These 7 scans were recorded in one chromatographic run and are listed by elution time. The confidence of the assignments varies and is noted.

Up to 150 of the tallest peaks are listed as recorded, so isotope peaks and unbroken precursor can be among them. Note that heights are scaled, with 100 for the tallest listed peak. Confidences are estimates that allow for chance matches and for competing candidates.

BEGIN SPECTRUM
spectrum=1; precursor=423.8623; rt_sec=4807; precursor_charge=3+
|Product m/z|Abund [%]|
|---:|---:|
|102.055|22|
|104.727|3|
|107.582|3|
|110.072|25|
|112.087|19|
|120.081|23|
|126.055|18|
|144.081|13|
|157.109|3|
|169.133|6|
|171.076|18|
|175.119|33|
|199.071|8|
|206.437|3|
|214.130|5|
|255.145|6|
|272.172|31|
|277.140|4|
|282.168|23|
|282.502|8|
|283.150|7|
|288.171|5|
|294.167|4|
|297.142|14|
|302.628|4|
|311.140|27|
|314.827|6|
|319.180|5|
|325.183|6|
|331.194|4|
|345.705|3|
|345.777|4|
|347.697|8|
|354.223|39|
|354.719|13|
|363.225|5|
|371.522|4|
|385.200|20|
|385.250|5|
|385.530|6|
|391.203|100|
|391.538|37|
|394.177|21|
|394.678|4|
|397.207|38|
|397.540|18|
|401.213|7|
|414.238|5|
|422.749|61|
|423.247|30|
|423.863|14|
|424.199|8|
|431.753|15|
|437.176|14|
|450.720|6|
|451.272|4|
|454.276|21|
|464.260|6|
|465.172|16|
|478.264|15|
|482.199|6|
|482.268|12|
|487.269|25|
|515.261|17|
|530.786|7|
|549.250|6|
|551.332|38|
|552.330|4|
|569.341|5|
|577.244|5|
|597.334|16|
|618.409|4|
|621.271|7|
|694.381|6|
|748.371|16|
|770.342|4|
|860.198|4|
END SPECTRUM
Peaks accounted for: {"102.06": "imm. E", "110.07": "imm. H", "112.09": "imm. R-NH3", "157.11": "y1-H2O", "171.08": "a2", "175.12": "y1", "199.07": "b2", "255.15": "y2-NH3", "272.17": "y2", "294.17": "int HR", "302.63": "b5-NH3 2+", "311.14": "b5 2+", "314.83": "y7 3+", "354.22": "y6-H3PO4 2+", "385.25": "y3", "391.20": "precursor-H3PO4 3+", "391.54": "precursor-H3PO4 3+ iso1", "394.18": "b7-H3PO4 2+", "394.68": "b7-H3PO4 2+ iso1", "423.86": "precursor 3+", "424.20": "precursor 3+ iso1", "437.18": "a4", "450.72": "b8-H3PO4 2+", "454.28": "y4-H3PO4", "465.17": "b4", "487.27": "y8-H3PO4 2+", "530.79": "y9-H3PO4 2+", "551.33": "y5-H3PO4", "621.27": "b5"}
Peptide call: [Gln->pyro-Glu]-QSEHRPS[Phospho]LPR (confidence 0.99)
Calculated monoisotopic mass: 1268.5663 Da
Matched intensity: 53%
Bonds covered: 7 of 9

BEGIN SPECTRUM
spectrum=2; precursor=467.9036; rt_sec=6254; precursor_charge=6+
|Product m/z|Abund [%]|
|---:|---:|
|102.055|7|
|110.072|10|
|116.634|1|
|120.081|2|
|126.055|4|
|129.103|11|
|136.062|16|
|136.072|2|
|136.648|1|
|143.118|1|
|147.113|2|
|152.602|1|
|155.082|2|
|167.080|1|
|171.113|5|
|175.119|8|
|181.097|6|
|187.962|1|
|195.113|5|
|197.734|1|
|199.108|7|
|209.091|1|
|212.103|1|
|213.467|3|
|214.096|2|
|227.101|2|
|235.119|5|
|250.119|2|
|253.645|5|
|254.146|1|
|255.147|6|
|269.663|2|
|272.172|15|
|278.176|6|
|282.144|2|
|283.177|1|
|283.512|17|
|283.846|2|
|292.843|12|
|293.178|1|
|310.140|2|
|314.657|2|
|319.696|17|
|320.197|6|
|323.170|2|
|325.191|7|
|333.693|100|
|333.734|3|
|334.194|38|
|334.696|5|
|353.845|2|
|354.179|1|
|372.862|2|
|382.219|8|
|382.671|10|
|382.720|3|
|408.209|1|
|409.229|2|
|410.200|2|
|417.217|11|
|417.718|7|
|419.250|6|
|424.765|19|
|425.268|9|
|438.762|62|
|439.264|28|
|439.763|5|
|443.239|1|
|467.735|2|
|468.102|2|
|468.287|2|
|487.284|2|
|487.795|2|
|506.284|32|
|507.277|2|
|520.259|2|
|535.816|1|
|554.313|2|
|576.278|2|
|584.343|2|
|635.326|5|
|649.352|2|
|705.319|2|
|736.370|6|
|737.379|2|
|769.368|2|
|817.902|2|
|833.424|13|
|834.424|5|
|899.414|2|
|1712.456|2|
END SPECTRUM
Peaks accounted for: {"102.06": "imm. E", "110.07": "imm. H", "155.08": "int PG", "171.11": "int PT-CO", "175.12": "y1", "181.10": "int PT-H2O", "195.11": "int PP", "199.11": "int PT", "209.09": "int PE-H2O", "227.10": "int PE", "235.12": "int PH", "253.65": "y4 2+", "254.15": "y4 2+ iso1", "255.15": "b7 3+", "269.66": "b5 2+", "272.17": "y2", "282.14": "int PPS", "292.84": "b8 3+", "293.18": "b8 3+ iso1", "325.19": "b9 3+", "333.69": "b6 2+", "334.19": "b6 2+ iso1", "334.70": "b6 2+ iso2", "353.85": "y9 3+", "354.18": "int PGAQ", "382.22": "b7 2+", "382.72": "b7 2+ iso1", "408.21": "y7-H2O 2+", "409.23": "y3", "410.20": "int PPSQ", "417.22": "y7 2+", "417.72": "y7 2+ iso1", "438.76": "b8 2+", "439.26": "b8 2+ iso1", "439.76": "b8 2+ iso2", "487.28": "b9 2+", "506.28": "y4", "535.82": "b10 2+", "584.34": "b11 2+", "635.33": "y5", "649.35": "b6-NH3", "736.37": "y6", "737.38": "y6 iso1", "769.37": "y14-H3PO4 2+", "817.90": "y15-H3PO4 2+", "833.42": "y7", "834.42": "y7 iso1"}
Peptide call: RRPGAQPLPPPPPSQS[Phospho]PEPTEPHPR (confidence 0.85) or RRPGAQPLPPPPPS[Phospho]QSPEPTEPHPR (confidence 0.15)
Positional isomers that this scan does not fully resolve.
Calculated monoisotopic mass: 2801.3763 Da
Matched intensity: 72%
Bonds covered: 15 of 24

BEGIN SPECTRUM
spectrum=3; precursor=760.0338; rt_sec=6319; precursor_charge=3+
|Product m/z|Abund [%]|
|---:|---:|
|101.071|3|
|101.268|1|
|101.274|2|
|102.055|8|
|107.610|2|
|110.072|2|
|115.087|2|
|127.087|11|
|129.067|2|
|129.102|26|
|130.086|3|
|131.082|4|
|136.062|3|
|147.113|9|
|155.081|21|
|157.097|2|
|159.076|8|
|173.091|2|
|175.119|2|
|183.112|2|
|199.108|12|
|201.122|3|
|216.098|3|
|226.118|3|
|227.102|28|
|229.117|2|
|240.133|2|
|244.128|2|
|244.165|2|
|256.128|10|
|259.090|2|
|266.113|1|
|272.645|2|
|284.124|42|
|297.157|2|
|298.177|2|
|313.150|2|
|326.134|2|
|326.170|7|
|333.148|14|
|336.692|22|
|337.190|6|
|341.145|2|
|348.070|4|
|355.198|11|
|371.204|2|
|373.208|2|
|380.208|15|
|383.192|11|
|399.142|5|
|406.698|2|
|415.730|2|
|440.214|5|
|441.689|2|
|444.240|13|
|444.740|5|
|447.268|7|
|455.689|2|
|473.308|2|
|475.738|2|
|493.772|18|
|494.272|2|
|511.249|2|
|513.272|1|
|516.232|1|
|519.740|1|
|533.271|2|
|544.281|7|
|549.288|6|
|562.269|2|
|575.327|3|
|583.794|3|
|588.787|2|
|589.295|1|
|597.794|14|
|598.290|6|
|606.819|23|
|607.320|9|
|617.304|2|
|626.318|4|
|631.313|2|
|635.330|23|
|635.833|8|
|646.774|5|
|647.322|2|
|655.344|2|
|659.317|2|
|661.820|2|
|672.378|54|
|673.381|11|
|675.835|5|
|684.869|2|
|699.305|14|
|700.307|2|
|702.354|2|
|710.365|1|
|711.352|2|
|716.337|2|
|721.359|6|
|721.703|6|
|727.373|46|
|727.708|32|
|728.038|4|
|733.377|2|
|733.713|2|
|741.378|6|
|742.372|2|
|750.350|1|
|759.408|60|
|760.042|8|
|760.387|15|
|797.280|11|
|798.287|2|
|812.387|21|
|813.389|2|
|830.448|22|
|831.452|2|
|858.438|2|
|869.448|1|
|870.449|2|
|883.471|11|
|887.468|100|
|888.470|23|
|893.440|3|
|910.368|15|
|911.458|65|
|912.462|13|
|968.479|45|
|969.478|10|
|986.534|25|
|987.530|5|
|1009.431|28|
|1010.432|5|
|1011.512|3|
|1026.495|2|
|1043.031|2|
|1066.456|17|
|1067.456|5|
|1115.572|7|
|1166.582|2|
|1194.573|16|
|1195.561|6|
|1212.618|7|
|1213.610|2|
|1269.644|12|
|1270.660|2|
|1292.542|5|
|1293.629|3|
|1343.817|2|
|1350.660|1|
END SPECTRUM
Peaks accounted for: {"101.07": "imm. Q", "102.06": "imm. E", "127.09": "int GP-CO", "129.07": "int GA", "129.10": "y1-H2O", "130.09": "y1-NH3", "131.08": "a2", "147.11": "y1", "155.08": "int GP", "157.10": "int VG", "159.08": "b2", "199.11": "int PE-CO", "201.12": "int DL-CO", "216.10": "int QS", "226.12": "int PQ", "227.10": "int PE", "229.12": "int DL", "256.13": "int ASP", "266.11": "int GPE-H2O", "284.12": "int GPE", "313.15": "int SPQ", "326.17": "int PEV", "336.69": "y6 2+", "371.20": "y7-H2O 2+", "380.21": "y7 2+", "383.19": "int VGPE", "399.14": "b7 2+", "406.70": "b8-H3PO4 2+", "415.73": "y8 2+", "444.24": "y9 2+", "444.74": "y9 2+ iso1", "447.27": "y4", "455.69": "b8 2+", "493.77": "y10 2+", "494.27": "y10 2+ iso1", "533.27": "b11-H3PO4 2+", "549.29": "y11-H2O 2+", "575.33": "y5", "597.79": "b12-H3PO4 2+", "606.82": "y12 2+", "607.32": "y12 2+ iso1", "626.32": "y13-H2O 2+", "635.33": "y13 2+", "635.83": "y13 2+ iso1", "646.77": "b12 2+", "647.32": "b13-H3PO4 2+", "655.34": "y6-NH3", "672.38": "y6", "673.38": "y6 iso1", "675.84": "b14-H3PO4 2+", "684.87": "y14 2+", "699.31": "b7-H3PO4", "700.31": "b7-H3PO4 iso1", "711.35": "b15-H3PO4 2+", "727.37": "precursor-H3PO4 3+", "727.71": "precursor-H3PO4 3+ iso1", "728.04": "precursor-H3PO4 3+ iso2", "797.28": "b7", "798.29": "b7 iso1", "812.39": "b8-H3PO4", "813.39": "b8-H3PO4 iso1", "830.45": "y8", "831.45": "y8 iso1", "869.45": "y9-H2O", "870.45": "y9-NH3", "887.47": "y9", "888.47": "y9 iso1", "910.37": "b8", "911.46": "b9-H3PO4", "912.46": "b9-H3PO4 iso1", "968.48": "b10-H3PO4", "969.48": "b10-H3PO4 iso1", "986.53": "y10", "987.53": "y10 iso1", "1009.43": "b9", "1010.43": "b9 iso1", "1011.51": "y20-H3PO4 2+", "1066.46": "b10", "1067.46": "b10 iso1", "1115.57": "y11", "1194.57": "b12-H3PO4", "1212.62": "y12", "1269.64": "y13", "1292.54": "b12", "1293.63": "b13-H3PO4", "1350.66": "b14-H3PO4"}
Peptide call: SAAS[Phospho]REDLVGPEVGASPQSGRK (confidence 0.85) or S[Phospho]AASREDLVGPEVGASPQSGRK (confidence 0.10)
Positional isomers that this scan does not fully resolve.
Calculated monoisotopic mass: 2277.0751 Da
Matched intensity: 80%
Bonds covered: 14 of 21

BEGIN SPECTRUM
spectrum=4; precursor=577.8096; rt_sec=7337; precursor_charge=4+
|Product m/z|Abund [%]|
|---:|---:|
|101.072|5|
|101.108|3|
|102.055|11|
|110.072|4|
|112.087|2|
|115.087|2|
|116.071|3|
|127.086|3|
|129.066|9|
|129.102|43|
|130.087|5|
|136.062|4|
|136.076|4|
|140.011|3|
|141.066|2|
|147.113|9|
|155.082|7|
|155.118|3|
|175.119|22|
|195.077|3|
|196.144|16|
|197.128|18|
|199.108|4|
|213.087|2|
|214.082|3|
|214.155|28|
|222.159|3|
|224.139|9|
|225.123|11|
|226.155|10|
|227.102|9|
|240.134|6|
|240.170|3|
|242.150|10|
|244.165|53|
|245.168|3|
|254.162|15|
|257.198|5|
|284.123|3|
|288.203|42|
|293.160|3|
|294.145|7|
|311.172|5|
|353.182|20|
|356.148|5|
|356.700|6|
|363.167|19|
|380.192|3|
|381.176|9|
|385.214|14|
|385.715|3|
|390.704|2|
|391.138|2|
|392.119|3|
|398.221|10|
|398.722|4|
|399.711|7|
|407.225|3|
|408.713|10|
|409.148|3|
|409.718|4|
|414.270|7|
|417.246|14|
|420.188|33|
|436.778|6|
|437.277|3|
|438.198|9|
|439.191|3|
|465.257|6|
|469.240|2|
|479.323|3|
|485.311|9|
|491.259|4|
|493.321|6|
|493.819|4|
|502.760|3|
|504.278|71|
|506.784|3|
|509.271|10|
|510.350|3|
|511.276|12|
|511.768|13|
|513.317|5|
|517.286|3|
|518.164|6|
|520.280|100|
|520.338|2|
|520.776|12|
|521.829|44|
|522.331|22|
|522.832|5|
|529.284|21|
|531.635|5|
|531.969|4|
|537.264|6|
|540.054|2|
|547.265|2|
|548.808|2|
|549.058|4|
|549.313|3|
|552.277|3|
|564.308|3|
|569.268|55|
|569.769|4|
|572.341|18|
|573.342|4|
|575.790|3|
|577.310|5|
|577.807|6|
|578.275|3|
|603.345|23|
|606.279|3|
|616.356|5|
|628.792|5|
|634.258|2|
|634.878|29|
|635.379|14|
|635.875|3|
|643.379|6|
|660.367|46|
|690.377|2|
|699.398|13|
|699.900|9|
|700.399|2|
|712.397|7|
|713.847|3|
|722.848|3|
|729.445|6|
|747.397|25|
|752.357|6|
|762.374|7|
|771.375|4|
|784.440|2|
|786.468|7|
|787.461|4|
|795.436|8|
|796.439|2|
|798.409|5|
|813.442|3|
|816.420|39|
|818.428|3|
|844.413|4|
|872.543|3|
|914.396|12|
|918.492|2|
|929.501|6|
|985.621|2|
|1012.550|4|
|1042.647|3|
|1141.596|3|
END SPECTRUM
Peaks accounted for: {"101.11": "a1", "102.06": "imm. E", "112.09": "imm. R-NH3", "129.10": "b2 2+", "130.09": "y1-NH3", "147.11": "y1", "226.16": "y2-H2O", "240.17": "b2-NH3", "242.15": "int ALG", "244.17": "y2", "245.17": "y2 iso1", "257.20": "b2", "284.12": "int GPE", "356.15": "int PEE", "356.70": "y8-H3PO4 2+", "407.23": "y9-H3PO4 2+", "414.27": "y4", "436.78": "b8 2+", "437.28": "b8 2+ iso1", "485.31": "y5", "493.32": "b9 2+", "493.82": "b9 2+ iso1", "510.35": "b4", "513.32": "b10-NH3 2+", "521.83": "b10 2+", "522.33": "b10 2+ iso1", "522.83": "b10 2+ iso2", "572.34": "y6", "573.34": "y6 iso1", "577.81": "precursor 4+", "616.36": "int PRPPPA", "634.88": "b12 2+", "635.38": "b12 2+ iso1", "635.88": "b12 2+ iso2", "643.38": "y7", "699.40": "b13 2+", "699.90": "b13 2+ iso1", "700.40": "b13 2+ iso2", "712.40": "y8-H3PO4", "784.44": "b15-H3PO4 2+", "813.44": "y9-H3PO4", "872.54": "b8", "985.62": "b9", "1042.65": "b10"}
Peptide call: KKPRPPPALGPEETS[Phospho]ASAGLPK (confidence 0.90) or KKPRPPPALGPEET[Phospho]SASAGLPK (confidence 0.05)
Positional isomers that this scan does not fully resolve.
Calculated monoisotopic mass: 2307.1988 Da
Matched intensity: 29%
Bonds covered: 13 of 21

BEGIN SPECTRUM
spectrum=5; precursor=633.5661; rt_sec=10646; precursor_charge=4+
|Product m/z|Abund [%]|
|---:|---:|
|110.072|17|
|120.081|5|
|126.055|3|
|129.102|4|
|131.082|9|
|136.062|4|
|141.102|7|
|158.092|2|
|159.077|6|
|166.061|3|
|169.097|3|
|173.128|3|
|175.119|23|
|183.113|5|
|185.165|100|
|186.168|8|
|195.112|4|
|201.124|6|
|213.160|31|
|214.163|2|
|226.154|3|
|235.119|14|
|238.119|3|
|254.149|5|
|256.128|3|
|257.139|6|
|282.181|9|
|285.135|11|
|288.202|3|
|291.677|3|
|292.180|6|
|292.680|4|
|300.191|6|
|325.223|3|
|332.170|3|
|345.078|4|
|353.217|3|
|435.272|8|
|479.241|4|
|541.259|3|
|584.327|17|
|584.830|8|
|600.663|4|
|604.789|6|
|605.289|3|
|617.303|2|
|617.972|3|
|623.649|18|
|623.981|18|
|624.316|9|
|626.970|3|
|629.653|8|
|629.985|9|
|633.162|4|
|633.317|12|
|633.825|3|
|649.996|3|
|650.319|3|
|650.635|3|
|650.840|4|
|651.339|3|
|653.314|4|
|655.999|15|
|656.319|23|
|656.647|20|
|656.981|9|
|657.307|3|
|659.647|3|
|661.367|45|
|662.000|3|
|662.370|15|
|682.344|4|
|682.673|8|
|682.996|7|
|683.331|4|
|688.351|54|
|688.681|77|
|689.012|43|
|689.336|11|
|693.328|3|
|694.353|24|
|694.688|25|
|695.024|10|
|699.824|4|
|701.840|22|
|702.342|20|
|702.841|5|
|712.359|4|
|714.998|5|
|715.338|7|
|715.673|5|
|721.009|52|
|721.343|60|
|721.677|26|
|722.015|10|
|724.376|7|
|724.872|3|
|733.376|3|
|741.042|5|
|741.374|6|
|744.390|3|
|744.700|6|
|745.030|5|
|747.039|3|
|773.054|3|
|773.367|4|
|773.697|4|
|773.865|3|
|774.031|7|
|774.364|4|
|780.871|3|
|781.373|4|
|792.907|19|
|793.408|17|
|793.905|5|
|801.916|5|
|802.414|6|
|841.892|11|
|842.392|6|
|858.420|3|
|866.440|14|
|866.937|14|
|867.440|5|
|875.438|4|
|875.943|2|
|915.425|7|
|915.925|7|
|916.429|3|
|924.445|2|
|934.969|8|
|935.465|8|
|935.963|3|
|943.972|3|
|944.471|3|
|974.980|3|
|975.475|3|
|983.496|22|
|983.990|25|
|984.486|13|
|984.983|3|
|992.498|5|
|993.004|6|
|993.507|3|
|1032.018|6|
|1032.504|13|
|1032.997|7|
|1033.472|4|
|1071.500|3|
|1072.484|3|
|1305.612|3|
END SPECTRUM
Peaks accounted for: {"110.07": "imm. H", "120.08": "imm. F", "131.08": "int SA-CO", "141.10": "int AP-CO", "158.09": "y1-NH3", "159.08": "int SA", "169.10": "int AP", "173.13": "int LS-CO", "175.12": "y1", "183.11": "int LS-H2O", "185.17": "a2", "186.17": "a2 iso1", "195.11": "int PP", "201.12": "int LS", "213.16": "b2", "214.16": "b2 iso1", "235.12": "int PH", "238.12": "int SAP-H2O", "256.13": "int SAP", "257.14": "int HF-CO", "282.18": "b3-H2O", "285.14": "int HF", "288.20": "y2", "300.19": "b3", "332.17": "int PPH", "353.22": "b4-H2O", "435.27": "y3", "479.24": "int PPHF", "650.84": "b12-H2O 2+", "651.34": "b12-H2O 2+ iso1", "661.37": "y5", "662.37": "y5 iso1", "699.82": "y11 2+", "701.84": "b13-NH3 2+", "702.34": "b13-NH3 2+ iso1", "702.84": "b13-NH3 2+ iso2", "721.01": "y17 3+", "721.34": "y17 3+ iso1", "721.68": "y17 3+ iso2", "722.02": "y17 3+ iso3", "724.38": "y12-H3PO4 2+", "724.87": "y12-H3PO4 2+ iso1", "744.70": "y18 3+", "745.03": "y18 3+ iso1", "773.37": "y12 2+", "773.87": "y12 2+ iso1", "774.36": "y12 2+ iso2", "792.91": "y13-H3PO4 2+", "793.41": "y13-H3PO4 2+ iso1", "793.91": "y13-H3PO4 2+ iso2", "841.89": "y13 2+", "842.39": "y13 2+ iso1", "866.44": "y14-H3PO4 2+", "866.94": "y14-H3PO4 2+ iso1", "867.44": "y14-H3PO4 2+ iso2", "915.43": "y14 2+", "915.93": "y14 2+ iso1", "916.43": "y14 2+ iso2", "934.97": "y15-H3PO4 2+", "935.47": "y15-H3PO4 2+ iso1", "935.96": "y15-H3PO4 2+ iso2", "983.50": "y16-H3PO4 2+", "983.99": "y16-H3PO4 2+ iso1", "984.49": "y16-H3PO4 2+ iso2", "984.98": "y16-H3PO4 2+ iso3", "1032.02": "y17-H3PO4 2+", "1072.48": "y17-NH3 2+"}
Peptide call: VLSAPPHFHFGQTNRT[Phospho]PEFLR (confidence 0.85) or VLSAPPHFHFGQT[Phospho]NRTPEFLR (confidence 0.10)
Positional isomers that this scan does not fully resolve.
Calculated monoisotopic mass: 2530.2271 Da
Matched intensity: 54%
Bonds covered: 11 of 20

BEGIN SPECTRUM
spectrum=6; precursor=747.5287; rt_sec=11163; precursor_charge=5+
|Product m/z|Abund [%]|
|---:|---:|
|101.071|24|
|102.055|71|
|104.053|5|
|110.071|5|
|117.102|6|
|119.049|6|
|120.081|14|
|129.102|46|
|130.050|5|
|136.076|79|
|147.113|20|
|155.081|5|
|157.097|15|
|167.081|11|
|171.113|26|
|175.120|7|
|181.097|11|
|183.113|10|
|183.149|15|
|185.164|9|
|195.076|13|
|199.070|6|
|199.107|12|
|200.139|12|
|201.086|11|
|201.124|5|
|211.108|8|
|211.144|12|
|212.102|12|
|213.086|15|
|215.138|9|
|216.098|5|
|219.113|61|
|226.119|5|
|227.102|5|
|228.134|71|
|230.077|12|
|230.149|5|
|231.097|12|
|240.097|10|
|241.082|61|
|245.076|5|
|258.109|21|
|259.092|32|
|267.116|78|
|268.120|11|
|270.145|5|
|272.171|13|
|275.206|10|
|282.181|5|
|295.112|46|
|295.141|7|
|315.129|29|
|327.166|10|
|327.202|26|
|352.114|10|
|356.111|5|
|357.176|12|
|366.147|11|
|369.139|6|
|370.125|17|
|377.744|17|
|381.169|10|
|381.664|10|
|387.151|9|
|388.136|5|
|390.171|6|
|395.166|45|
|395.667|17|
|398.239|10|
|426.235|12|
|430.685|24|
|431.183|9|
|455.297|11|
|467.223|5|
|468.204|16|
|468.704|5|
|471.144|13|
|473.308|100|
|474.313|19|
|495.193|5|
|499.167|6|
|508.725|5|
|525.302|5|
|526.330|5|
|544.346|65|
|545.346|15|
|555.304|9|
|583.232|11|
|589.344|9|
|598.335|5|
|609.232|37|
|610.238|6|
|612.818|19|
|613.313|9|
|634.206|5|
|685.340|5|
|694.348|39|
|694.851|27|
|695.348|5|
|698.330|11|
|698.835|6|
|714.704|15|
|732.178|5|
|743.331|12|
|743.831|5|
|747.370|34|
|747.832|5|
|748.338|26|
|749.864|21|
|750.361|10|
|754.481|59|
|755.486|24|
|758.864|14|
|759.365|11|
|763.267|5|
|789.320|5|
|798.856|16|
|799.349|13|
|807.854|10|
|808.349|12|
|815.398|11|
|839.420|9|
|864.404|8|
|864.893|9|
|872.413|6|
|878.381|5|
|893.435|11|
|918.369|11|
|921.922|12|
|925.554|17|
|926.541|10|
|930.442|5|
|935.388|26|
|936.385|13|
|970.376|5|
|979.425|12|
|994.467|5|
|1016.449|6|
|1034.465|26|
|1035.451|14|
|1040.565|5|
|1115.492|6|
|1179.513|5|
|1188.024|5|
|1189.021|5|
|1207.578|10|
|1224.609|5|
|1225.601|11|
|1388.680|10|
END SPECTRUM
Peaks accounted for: {"101.07": "imm. Q", "102.06": "imm. E", "104.05": "imm. M", "129.10": "y1-H2O", "136.08": "imm. Y", "147.11": "y1", "157.10": "int GV", "171.11": "int PT-CO", "181.10": "int PT-H2O", "183.15": "int PI-CO", "199.11": "int PT", "200.14": "int VQ-CO", "201.09": "int AE", "211.14": "int PI", "212.10": "int NP", "228.13": "int VQ", "230.08": "int DN", "230.15": "int TK", "231.10": "int EE-CO", "240.10": "int QE-H2O", "241.08": "int EE-H2O", "245.08": "int ED", "258.11": "int QE", "259.09": "int EE", "267.12": "a2", "268.12": "a2 iso1", "270.15": "int PTA", "275.21": "y2", "282.18": "int PIA", "295.11": "b2", "315.13": "int AEN", "327.17": "int PTAG", "327.20": "int VVQ", "357.18": "int VQE", "366.15": "b3", "369.14": "int QEE-H2O", "370.13": "int EEE-H2O", "377.74": "y7 2+", "387.15": "int QEE", "388.14": "int EEE", "398.24": "int APTK", "426.24": "int PTAGV", "455.30": "y4-H2O", "473.31": "y4", "474.31": "y4 iso1", "495.19": "b4", "525.30": "int PTAGVV", "526.33": "y5-H2O", "544.35": "y5", "545.35": "y5 iso1", "555.30": "y11-H3PO4 2+", "609.23": "b5", "610.24": "b5 iso1", "612.82": "y12-H3PO4 2+", "694.35": "y13-H3PO4 2+", "694.85": "y13-H3PO4 2+ iso1", "695.35": "y13-H3PO4 2+ iso2", "743.33": "y13 2+", "743.83": "y13 2+ iso1", "754.48": "y7", "755.49": "y7 iso1", "758.86": "y14-H3PO4 2+", "759.37": "y14-H3PO4 2+ iso1", "789.32": "b7-H2O", "798.86": "y14-H2O 2+", "807.85": "y14 2+", "808.35": "y14 2+ iso1", "815.40": "y15-H3PO4 2+", "864.40": "y15 2+", "878.38": "b8", "918.37": "b9-NH3", "925.55": "y9", "935.39": "b9", "936.39": "b9 iso1", "994.47": "y18-H3PO4 2+", "1016.45": "b10-H2O", "1034.47": "b10", "1040.57": "y10", "1188.02": "y21-H3PO4 2+", "1207.58": "y11", "1224.61": "y12-H3PO4"}
Peptide call: YMAENPTAGVVQEEEEDNLEYDS[Phospho]DGNPIAPTKK (confidence 0.99)
Calculated monoisotopic mass: 3732.6026 Da
Matched intensity: 68%
Bonds covered: 18 of 32

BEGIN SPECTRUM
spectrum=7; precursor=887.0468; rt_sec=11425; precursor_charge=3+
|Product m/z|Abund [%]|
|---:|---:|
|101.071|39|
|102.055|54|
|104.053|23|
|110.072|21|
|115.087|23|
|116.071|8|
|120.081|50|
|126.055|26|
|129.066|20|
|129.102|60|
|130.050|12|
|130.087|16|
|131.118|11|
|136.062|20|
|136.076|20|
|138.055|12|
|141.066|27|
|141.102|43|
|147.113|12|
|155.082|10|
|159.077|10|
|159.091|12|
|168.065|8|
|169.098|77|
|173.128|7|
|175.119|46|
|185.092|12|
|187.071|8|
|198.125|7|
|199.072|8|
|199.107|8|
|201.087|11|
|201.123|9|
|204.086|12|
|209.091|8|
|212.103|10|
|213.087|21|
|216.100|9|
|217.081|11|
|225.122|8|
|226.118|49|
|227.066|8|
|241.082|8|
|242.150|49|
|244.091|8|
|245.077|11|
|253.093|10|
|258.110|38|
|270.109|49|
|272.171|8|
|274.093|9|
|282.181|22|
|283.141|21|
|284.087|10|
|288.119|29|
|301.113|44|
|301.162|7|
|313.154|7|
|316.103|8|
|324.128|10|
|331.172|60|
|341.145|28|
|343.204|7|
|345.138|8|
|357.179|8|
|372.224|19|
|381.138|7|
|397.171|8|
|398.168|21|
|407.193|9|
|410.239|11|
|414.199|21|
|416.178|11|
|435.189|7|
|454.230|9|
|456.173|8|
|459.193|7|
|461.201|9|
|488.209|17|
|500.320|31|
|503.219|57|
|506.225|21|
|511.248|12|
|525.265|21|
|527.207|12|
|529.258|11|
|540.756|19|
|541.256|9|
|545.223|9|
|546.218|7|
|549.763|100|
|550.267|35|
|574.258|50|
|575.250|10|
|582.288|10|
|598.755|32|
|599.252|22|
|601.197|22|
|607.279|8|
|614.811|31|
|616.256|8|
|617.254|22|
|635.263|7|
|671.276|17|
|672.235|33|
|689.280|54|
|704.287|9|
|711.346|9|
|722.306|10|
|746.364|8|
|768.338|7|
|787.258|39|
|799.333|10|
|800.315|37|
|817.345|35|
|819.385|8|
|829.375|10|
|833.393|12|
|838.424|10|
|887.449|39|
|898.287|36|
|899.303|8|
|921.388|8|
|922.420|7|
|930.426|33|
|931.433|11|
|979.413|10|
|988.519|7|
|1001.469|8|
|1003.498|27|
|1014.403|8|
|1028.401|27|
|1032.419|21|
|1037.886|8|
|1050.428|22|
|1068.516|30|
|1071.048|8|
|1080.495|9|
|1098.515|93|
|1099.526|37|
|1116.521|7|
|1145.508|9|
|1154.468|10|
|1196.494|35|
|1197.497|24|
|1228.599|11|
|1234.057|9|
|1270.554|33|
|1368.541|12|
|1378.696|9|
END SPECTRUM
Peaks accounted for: {"101.07": "imm. Q", "102.06": "imm. E", "120.08": "imm. F", "129.07": "int AG", "141.07": "b2-H2O", "141.10": "int PA-CO", "159.08": "b2", "169.10": "int PA", "175.12": "y1", "185.09": "int DP-CO", "187.07": "int AD", "199.07": "int ES-H2O", "201.09": "int AE", "213.09": "int DP", "216.10": "int QD-CO", "217.08": "int ES", "242.15": "int LQ", "244.09": "int QD", "258.11": "int ADA", "270.11": "b3-H2O", "282.18": "int PAL", "288.12": "b3", "301.11": "int QGD", "331.17": "y3-H3PO4", "341.15": "int GDPA", "345.14": "int SADA", "357.18": "int LQD", "398.17": "int QGDP", "407.19": "a4", "410.24": "int PALQ", "414.20": "int LQGD", "435.19": "b4", "488.21": "b5-H2O", "503.22": "y5-H3PO4", "506.23": "b5", "525.27": "int PALQD", "549.76": "y11-H3PO4 2+", "550.27": "y11-H3PO4 2+ iso1", "574.26": "y6-H3PO4", "598.76": "y11 2+", "599.25": "y11 2+ iso1", "601.20": "y5", "607.28": "y12-H3PO4 2+", "617.25": "b6-H2O", "635.26": "b6", "672.24": "y6", "689.28": "y7-H3PO4", "704.29": "b7-H2O", "722.31": "b7", "787.26": "y7", "817.35": "y8-H3PO4", "898.29": "y8-NH3", "930.43": "y9-H3PO4", "931.43": "y9-H3PO4 iso1", "1001.47": "y10-H3PO4", "1028.40": "y9", "1032.42": "b11-H2O", "1050.43": "b11", "1098.52": "y11-H3PO4", "1099.53": "y11-H3PO4 iso1", "1145.51": "b12-H2O", "1196.49": "y11", "1197.50": "y11 iso1", "1368.54": "y13"}
Peptide call: GTEFAESADAALQGDPALQDAGDSS[Phospho]R (confidence 0.60) or GTEFAESADAALQGDPALQDAGDS[Phospho]SR (confidence 0.40)
Positional isomers that this scan does not fully resolve.

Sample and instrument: The sample originates from Homo sapiens. Recorded for this sample: health: multiple myeloma; strain: AMO-1; extract: phosphopeptide enrichment (Fe3+-IMAC). Peptides were produced with trypsin as the protease. Acquisition details: instrument Q Exactive Plus, fragmentation HCD.